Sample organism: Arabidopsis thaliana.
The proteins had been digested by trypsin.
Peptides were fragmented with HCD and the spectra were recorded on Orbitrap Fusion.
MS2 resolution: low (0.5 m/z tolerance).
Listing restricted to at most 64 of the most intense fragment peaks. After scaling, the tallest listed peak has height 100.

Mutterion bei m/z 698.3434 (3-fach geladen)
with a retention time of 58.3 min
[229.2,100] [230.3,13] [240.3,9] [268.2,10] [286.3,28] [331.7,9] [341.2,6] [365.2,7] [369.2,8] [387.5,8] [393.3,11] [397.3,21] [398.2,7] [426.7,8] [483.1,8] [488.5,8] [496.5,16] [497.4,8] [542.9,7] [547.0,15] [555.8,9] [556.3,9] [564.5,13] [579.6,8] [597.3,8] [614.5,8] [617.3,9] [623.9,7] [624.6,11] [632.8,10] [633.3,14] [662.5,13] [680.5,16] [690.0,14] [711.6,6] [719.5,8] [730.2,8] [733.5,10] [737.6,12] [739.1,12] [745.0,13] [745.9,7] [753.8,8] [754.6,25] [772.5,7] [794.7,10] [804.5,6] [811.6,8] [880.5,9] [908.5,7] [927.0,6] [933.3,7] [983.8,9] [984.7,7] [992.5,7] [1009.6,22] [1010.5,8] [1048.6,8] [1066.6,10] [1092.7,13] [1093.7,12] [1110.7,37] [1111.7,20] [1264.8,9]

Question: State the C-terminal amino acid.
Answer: Leucine or isoleucine, L/I.

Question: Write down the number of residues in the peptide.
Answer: A total of 20 residues.

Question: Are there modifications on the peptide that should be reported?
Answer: No, none.

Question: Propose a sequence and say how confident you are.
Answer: TPGHPENFETPGIEVTTGPL
Probability: 0.99
Alternatives: none

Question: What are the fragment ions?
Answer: y(2) (229.2); y(3)-H2O (268.2); y(3) (286.3); y(4)-H2O (369.2); b(4) (393.3); b(10)-H2O++ (547.0); b(10)++ (555.8); b(12)-H2O++ (623.9); b(12)++ (632.8); b(13)-H2O++ (680.5); b(7) (733.5); b(14)-H2O++ (745.0); b(14)++ (753.8); b(15)-H2O++ (794.7); y(8)-H2O (811.6); b(8) (880.5); b(18)++ (933.3); b(9)-NH3 (992.5); b(9) (1009.6); b(9) iso1 (1010.5); y(11)-H2O (1066.6); b(10) (1110.7); b(10) iso1 (1111.7)